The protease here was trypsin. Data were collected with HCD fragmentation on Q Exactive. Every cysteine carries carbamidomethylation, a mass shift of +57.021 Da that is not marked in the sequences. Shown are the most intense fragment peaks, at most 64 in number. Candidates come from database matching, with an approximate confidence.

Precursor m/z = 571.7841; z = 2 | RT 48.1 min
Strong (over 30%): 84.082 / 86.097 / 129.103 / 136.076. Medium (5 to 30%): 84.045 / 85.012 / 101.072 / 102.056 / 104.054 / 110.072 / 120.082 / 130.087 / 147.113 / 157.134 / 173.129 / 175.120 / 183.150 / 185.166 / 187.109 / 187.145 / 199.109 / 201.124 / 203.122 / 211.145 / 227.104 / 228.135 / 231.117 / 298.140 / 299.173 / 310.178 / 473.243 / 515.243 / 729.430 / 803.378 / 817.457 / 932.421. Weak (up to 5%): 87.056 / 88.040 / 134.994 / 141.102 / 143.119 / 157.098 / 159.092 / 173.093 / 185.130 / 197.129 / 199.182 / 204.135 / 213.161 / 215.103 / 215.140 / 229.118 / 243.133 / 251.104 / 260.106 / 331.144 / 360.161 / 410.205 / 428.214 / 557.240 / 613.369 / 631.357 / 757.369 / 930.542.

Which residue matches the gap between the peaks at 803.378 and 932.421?
The step is 129.043; glutamate (E) has residue mass 129.043 and matches it.

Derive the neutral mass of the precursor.
A neutral mass of 1141.554 Da follows from (m/z − 1.00728) × 2.

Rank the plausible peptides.
IPEAMQYYK, 99%

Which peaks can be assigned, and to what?
147.113 [y1], 310.178 [y2], 473.243 [y3], 803.378 [y6], 932.421 [y7], 515.243 [y8²⁺], 211.145 [b2], 129.103 [y1-H2O], 130.087 [y1-NH3], 183.150 [a2], 199.109 [internal PE-CO], 227.104 [internal PE], 260.106 [internal MQ], 298.140 [internal PEA], 331.144 [internal AMQ], 557.240 [internal PEAMQ], 84.045 [Imm-E-H2O], 84.082 [Imm-K-NH3], 86.097 [Imm-L/I], 101.072 [Imm-Q], 102.056 [Imm-E], 104.054 [Imm-M], 136.076 [Imm-Y]

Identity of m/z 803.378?
It is y6 at m/z 803.378: the last 6 residues (AMQYYK), charge 1+.

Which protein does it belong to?
Exported protein (KsCSTR_11460, Q1PYF1, Kuenenia stuttgartiensis), residues 260 to 268 (shared; other genes: 1).

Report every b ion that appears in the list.
b2.

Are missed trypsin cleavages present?
Zero missed sites.